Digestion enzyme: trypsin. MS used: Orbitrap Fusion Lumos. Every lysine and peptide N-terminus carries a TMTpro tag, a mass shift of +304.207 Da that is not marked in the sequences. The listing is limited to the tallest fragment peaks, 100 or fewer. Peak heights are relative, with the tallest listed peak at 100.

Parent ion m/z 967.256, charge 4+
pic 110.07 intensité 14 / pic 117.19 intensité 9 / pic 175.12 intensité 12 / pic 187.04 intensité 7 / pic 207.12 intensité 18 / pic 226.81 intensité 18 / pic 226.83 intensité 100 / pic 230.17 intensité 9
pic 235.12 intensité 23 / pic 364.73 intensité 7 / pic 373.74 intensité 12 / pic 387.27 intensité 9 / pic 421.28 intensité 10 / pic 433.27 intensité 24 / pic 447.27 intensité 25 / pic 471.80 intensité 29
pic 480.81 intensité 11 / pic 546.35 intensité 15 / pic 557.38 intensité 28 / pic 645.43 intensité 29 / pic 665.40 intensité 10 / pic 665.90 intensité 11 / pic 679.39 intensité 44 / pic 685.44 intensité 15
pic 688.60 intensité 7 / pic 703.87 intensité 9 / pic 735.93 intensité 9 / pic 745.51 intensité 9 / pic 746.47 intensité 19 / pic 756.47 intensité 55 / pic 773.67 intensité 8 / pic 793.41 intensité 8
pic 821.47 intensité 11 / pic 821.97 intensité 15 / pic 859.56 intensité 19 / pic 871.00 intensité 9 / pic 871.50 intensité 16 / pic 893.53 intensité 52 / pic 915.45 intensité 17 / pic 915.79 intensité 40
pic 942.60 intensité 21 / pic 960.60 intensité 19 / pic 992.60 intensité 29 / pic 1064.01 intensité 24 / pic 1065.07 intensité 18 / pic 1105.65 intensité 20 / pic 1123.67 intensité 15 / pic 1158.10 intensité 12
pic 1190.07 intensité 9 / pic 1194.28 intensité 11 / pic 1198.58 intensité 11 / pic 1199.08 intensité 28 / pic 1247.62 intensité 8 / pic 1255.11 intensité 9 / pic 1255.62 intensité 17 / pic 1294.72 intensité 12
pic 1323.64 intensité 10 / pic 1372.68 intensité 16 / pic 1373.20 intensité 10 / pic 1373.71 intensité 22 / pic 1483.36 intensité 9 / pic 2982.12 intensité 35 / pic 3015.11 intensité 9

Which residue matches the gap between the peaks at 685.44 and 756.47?
The step is 71.03; alanine (A) has residue mass 71.04 and matches it.

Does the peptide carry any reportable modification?
No, there is none to report.

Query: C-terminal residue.
Arginine (R)

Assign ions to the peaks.
175.12  y_1
387.27  y_3
557.38  y_5
685.44  y_6
756.47  y_7
893.53  y_8
447.27  y_8^2+
992.60  y_9
1294.72  y_12
1198.58  y_23^2+
1255.11  y_24^2+
1323.64  y_25^2+
433.27  b_1
546.35  b_2
645.43  b_3
746.47  b_4
859.56  b_5
960.60  b_6
1123.67  b_7
679.39  b_9^2+
735.93  b_10^2+
821.47  b_12^2+
871.00  b_13^2+
703.87  y_13-NH3^2+
1190.07  y_23-NH3^2+
942.60  b_6-H2O
1105.65  b_7-H2O
207.12  internal-PH-CO
235.12  internal-PH
110.07  immonium H
821.97  b_12^2+ isotope
871.50  b_13^2+ isotope
1199.08  y_23^2+ isotope

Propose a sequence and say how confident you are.
1) QIVTLTYPHIGNVGTNDADEESSQVHAQGLVIR (high)

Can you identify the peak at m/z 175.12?
m/z 175.12 is identified as y_1, representing the last residue (R), charge 1+.

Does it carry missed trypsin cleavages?
No.

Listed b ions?
b1, b2, b3, b4, b5, b6, b7, b9, b10, b12 and b13.

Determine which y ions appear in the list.
y1, y3, y5, y6, y7, y8, y9, y12, y23, y24 and y25.